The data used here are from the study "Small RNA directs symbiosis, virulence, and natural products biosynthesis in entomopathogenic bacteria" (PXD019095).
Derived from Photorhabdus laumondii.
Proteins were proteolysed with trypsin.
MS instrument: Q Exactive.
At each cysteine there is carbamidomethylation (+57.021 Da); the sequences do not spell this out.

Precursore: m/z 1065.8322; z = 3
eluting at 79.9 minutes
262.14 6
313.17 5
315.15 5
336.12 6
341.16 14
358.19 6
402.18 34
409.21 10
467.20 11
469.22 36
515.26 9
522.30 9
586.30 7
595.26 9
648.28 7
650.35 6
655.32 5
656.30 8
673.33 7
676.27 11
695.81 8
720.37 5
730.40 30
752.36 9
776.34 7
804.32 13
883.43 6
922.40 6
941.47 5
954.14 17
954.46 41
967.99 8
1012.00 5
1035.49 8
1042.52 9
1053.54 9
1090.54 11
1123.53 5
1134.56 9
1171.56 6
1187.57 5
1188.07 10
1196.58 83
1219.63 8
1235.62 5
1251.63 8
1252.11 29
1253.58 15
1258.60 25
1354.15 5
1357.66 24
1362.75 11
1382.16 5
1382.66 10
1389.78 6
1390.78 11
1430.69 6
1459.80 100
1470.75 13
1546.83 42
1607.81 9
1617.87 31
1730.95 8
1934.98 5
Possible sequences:
1. GDYPGWQPDASSPVMHLVSETYQQLFDK: high, 99%
Precursor mass error: +2.9 ppm; Bond coverage: 17 of 27; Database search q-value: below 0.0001; Source protein: Cytosol non-specific dipeptidase (pepD, A0A6L9JLP9); Location: 394-421; Organism: Photorhabdus laumondii; Residues the ladder does not order: G1-Y3, G5-W6, P8-D9, A10-S12, P13-M15, Y22-Q23, D27-K28
Assignments: 1196.58 is y21^2+; 469.22 is internal-PGWQ; 1252.11 is y22-17^2+; 1258.60 is y10; 1357.66 is y11; 954.14 is y25^3+; 341.16 is internal-PGW; 1470.75 is y12; 676.27 is b6; 1090.54 is y19^2+; 409.21 is y3; 1382.66 is y24^2+ isotope; 1188.07 is y21-17^2+; 1042.52 is y8; 1607.81 is y13; 522.30 is y4; 967.99 is y16^2+; 648.28 is a6; 650.35 is y5; 336.12 is b3; 1430.69 is y25^2+; 262.14 is y2; 1171.56 is y9; 1382.16 is y24^2+; 1187.57 is y21-18^2+; 1934.98 is y16; 941.47 is y7
Probably co-isolated: TNWLASPPLVVAYALSGNMK, charge 2, m/z 1066.56; its peaks: 402.18 is b3; 515.26 is b4; 586.30 is b5; 673.33 is b6; 720.37 is y7; 883.43 is y8; 954.46 is y9; 1053.54 is y10; 1362.75 is y13; 1459.80 is y14; 1546.83 is y15; 1617.87 is y16; 1730.95 is y17